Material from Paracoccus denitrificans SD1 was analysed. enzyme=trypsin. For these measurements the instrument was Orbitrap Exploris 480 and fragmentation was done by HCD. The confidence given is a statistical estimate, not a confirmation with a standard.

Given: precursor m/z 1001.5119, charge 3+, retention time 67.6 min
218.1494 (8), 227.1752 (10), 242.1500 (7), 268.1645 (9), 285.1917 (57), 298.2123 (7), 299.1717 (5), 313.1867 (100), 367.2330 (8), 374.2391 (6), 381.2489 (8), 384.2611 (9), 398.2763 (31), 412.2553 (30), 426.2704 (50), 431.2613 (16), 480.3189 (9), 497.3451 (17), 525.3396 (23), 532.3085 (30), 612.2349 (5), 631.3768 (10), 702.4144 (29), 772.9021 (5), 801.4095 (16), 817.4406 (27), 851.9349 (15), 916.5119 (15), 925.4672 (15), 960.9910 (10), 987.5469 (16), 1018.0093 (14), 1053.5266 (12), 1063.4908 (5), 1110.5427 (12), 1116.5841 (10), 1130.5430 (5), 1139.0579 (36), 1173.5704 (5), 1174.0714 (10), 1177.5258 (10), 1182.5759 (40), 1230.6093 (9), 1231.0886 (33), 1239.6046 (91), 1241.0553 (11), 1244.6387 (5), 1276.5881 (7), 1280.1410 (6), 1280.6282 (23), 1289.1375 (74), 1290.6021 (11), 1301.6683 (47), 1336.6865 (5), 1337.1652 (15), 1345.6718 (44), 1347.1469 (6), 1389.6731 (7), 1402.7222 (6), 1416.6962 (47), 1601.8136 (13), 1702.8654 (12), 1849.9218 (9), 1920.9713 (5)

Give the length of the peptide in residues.
It contains 32 residues.

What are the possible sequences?
GAAILVNSGNANAFTGKN[+0.9840]GQEAVDAVTGGVAK
Estimated confidence: secure, 99%
Not ruled out: -

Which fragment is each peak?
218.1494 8 y2
227.1752 10 int(IL)
242.1500 7 n/a
268.1645 9 n/a
285.1917 57 a4
298.2123 7 int(AIL)
299.1717 5 n/a
313.1867 100 b4
367.2330 8 n/a
374.2391 6 y4
381.2489 8 n/a
384.2611 9 n/a
398.2763 31 a5
412.2553 30 n/a
426.2704 50 b5
431.2613 16 y5
480.3189 9 n/a
497.3451 17 a6
525.3396 23 b6
532.3085 30 y6
612.2349 5 n/a
631.3768 10 y7
702.4144 29 y8
772.9021 5 y16++
801.4095 16 y17++
817.4406 27 y9
851.9349 15 y18++
916.5119 15 y10
925.4672 15 y19++
960.9910 10 y20++
987.5469 16 y11
1018.0093 14 y21++
1053.5266 12 y22++
1063.4908 5 n/a
1110.5427 12 y23++
1116.5841 10 y12
1130.5430 5 y24-NH3++
1139.0579 36 y24++
1173.5704 5 y25-H2O++
1174.0714 10 y25-NH3++
1177.5258 10 n/a
1182.5759 40 y25++
1230.6093 9 n/a
1231.0886 33 y26-NH3++
1239.6046 91 y26++
1241.0553 11 n/a
1244.6387 5 y13
1276.5881 7 n/a
1280.1410 6 n/a
1280.6282 23 y27-NH3++
1289.1375 74 y27++
1290.6021 11 n/a
1301.6683 47 y14
1336.6865 5 n/a
1337.1652 15 y28-NH3++
1345.6718 44 y28++
1347.1469 6 n/a
1389.6731 7 n/a
1402.7222 6 n/a
1416.6962 47 y15
1601.8136 13 y17
1702.8654 12 y18
1849.9218 9 y19
1920.9713 5 y20

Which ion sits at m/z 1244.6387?
At m/z 1244.6387: y13, corresponding to the last 13 residues (QEAVDAVTGGVAK), charge 1+.